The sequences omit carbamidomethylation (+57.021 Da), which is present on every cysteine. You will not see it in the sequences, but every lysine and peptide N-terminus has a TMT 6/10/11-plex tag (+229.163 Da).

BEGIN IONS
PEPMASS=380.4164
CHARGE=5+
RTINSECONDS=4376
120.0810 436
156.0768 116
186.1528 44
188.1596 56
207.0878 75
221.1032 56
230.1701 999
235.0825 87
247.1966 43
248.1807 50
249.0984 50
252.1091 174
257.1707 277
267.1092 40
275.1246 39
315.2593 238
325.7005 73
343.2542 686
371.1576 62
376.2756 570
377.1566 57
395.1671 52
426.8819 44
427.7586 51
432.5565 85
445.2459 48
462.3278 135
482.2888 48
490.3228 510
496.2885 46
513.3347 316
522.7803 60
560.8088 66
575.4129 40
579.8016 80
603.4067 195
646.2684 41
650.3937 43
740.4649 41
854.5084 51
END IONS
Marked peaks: 376.2756 [y_1], 513.3347 [y_2], 257.1707 [y_2(2+)], 650.3937 [y_3], 325.7005 [y_3(2+)], 522.7803 [y_6(2+)], 579.8016 [y_7(2+)], 432.5565 [y_8(3+)], 343.2542 [b_1], 490.3228 [b_2], 603.4067 [b_3], 740.4649 [b_4], 854.5084 [b_5], 427.7586 [b_5(2+)], 496.2885 [b_6(2+)], 560.8088 [b_7(2+)], 445.2459 [y_5-18(2+)], 315.2593 [a_1], 462.3278 [a_2], 575.4129 [a_3], 249.0984 [int HE-18], 252.1091 [int HN], 267.1092 [int HE], 275.1246 [int HH], 377.1566 [int HEQ-18], 395.1671 [int HEQ], 120.0810 [imm. F], 230.1701 [tag ion]
Candidate: LFIHNHEQHHK
Probability correct: 0.99
Close rivals: none
Modified residues: only the fixed ones
Monoisotopic mass: 1897.0477 Da
Bonds covered: 10 of 10
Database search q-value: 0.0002
From protein: Procollagen-lysine,2-oxoglutarate 5-dioxygenase 1 (PLOD1, Q02809)
Residues: 320-330
Species: Homo sapiens
Measured neutral mass: 1897.046 Da

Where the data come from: Taxon: Homo sapiens. Experimental condition: material: lung tissue; clinical group: never-smoker lung adenocarcinoma without EGFR or ALK alteration; extract: tryptic peptides, high-pH reversed-phase fraction, global proteome; fraction: 19. Enzymatic digestion was performed using trypsin. Spectra were recorded on Q Exactive using HCD fragmentation.